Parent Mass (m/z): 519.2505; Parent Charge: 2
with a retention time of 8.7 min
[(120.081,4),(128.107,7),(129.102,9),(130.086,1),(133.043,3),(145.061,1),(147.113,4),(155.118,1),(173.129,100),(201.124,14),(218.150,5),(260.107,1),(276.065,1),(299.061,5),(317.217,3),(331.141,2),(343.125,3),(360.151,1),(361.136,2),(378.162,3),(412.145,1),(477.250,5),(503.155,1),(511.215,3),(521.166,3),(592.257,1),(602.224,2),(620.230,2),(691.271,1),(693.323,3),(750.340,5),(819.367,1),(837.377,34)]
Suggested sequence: TVSGTDC(cam)VAK
Match probability: 99%
Modified residues: carbamidomethylation on C7
Chemical formula: C41H72N12O17S
Monoisotopic mass: 1036.4859 Da
Precursor mass error: +0.5 ppm
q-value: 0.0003
Peak identities: [(147.113, "y1"), (218.150, "y2"), (317.217, "y3"), (477.250, "y4"), (693.323, "y6"), (750.340, "y7"), (837.377, "y8"), (201.124, "b2"), (129.102, "y1-18"), (130.086, "y1-17"), (819.367, "y8-18"), (173.129, "a2"), (145.061, "internal SG"), (260.107, "internal C(cam)V"), (276.065, "internal DC(cam)"), (331.141, "internal C(cam)VA"), (361.136, "internal SGTD"), (133.043, "immonium C(cam)")]

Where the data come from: The sample material stems from Homo sapiens. The sample: material: serum; clinical group: HLA-conferred type 1 diabetes risk. Cleaved with trypsin. Instrument: Q Exactive HF; fragmentation: HCD.